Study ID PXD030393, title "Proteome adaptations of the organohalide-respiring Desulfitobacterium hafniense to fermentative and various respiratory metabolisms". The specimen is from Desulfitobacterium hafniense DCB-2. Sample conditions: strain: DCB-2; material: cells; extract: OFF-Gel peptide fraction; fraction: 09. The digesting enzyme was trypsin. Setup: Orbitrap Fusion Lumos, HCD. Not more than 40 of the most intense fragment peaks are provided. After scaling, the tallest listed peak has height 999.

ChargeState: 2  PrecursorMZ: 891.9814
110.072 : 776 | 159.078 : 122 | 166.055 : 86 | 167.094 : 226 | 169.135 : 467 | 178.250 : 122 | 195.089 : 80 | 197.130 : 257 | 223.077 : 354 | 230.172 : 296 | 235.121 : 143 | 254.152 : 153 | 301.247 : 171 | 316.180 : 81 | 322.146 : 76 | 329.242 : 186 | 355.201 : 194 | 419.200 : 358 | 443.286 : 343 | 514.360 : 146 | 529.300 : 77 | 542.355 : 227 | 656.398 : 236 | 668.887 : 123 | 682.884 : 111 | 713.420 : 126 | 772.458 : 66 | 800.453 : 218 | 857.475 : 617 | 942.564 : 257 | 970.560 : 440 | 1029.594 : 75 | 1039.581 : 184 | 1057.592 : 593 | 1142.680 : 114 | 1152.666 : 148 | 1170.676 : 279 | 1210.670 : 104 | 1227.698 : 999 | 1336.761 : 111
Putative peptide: [TMT6plex]-VNVNGSGISLGHPVGM[Oxidation]
Estimated confidence: 99%
PTMs: a TMT 6/10/11-plex tag on the N-terminus and oxidation on M16
Molecular formula: C73[13C]4H128N21[15N]O24S
Calculated monoisotopic mass: 1781.9297 Da
Bond coverage: 15 of 15
Protein: Acetyl-CoA acetyltransferase (Dhaf_3545, B8FQA2)
Organism: Desulfitobacterium hafniense
Observed mass: 1781.948 Da
Specificity: one end was not made by the enzyme
Residues whose order the peaks leave open: none
Labelled peaks:
110.072 : 776 immonium H | 159.078 : 122 y2-CH4SO | 166.055 : 86 y1 | 167.094 : 226 internal-GH-CO | 169.135 : 467 internal-PV-CO | 178.250 : 122 ? | 195.089 : 80 internal-GH | 197.130 : 257 internal-PV | 223.077 : 354 y2 | 230.172 : 296 whole tag | 235.121 : 143 internal-HP | 254.152 : 153 internal-PVG | 301.247 : 171 a1 | 316.180 : 81 ? | 322.146 : 76 y3 | 329.242 : 186 b1 | 355.201 : 194 y4-CH4SO | 419.200 : 358 y4 | 443.286 : 343 b2 | 514.360 : 146 a3 | 529.300 : 77 ? | 542.355 : 227 b3 | 656.398 : 236 b4 | 668.887 : 123 ? | 682.884 : 111 b12^2+ | 713.420 : 126 b5 | 772.458 : 66 a6 | 800.453 : 218 b6 | 857.475 : 617 b7 | 942.564 : 257 a8 | 970.560 : 440 b8 | 1029.594 : 75 a9 | 1039.581 : 184 b9-H2O | 1057.592 : 593 b9 | 1142.680 : 114 a10 | 1152.666 : 148 b10-H2O | 1170.676 : 279 b10 | 1210.670 : 104 b11-NH3 | 1227.698 : 999 b11 | 1336.761 : 111 ?